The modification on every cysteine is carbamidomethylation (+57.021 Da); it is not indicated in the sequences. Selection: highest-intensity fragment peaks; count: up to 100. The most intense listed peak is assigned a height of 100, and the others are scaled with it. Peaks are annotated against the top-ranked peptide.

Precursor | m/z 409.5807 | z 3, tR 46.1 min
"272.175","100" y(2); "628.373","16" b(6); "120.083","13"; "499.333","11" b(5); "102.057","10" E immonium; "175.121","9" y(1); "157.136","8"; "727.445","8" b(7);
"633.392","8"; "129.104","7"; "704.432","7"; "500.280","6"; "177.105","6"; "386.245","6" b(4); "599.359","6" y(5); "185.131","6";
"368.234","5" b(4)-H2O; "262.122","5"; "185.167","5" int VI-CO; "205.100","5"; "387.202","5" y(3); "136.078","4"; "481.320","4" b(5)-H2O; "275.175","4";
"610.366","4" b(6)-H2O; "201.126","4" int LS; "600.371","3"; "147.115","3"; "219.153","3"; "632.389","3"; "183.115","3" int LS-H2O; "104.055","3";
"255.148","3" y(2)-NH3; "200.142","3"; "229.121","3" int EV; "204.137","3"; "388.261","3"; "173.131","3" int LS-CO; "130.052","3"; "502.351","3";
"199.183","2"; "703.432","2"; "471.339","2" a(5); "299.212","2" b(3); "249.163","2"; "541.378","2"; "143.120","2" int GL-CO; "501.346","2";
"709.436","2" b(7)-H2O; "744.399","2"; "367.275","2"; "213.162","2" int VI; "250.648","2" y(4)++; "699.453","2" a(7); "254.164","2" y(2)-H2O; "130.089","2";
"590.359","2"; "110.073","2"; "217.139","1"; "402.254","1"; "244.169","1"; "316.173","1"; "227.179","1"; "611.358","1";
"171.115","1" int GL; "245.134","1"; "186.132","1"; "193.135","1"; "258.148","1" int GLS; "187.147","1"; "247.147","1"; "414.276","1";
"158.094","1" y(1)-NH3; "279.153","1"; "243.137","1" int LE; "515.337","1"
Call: KGLSLEVIDPR
Certainty: 0.99
Modified residues: none | Chemical formula: C54H95N15O17 | Matched intensity: 60% | Observed mass: 1225.720 Da
Probable second peptide in the scan: LAMLLAGK, charge 2, m/z 408.76; its peaks: 147.115 -> y(1) | 185.131 -> b(2) | 204.137 -> y(2) | 275.175 -> y(3) | 316.173 -> b(3) | 388.261 -> y(4) | 501.346 -> y(5) | 632.389 -> y(6)

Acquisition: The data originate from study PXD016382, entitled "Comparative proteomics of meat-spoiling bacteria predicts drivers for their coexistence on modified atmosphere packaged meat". Five meat-spoiling bacteria (Brochothrix thermosphacta and four lactic acid bacteria of the genera Carnobacterium and Leuconostoc) were grown in a meat simulation medium under constant aeration with air, 100% N2, 30% CO2/70% O2 or 30% CO2/70% N2. The study asks how oxygen and carbon dioxide reshape each species' proteome, using label-free quantitative proteomics of exponential-phase cells from triplicate cultures. Protein cleavage by trypsin. Mass spectrometer: Q Exactive HF-X. Fragmentation method: HCD.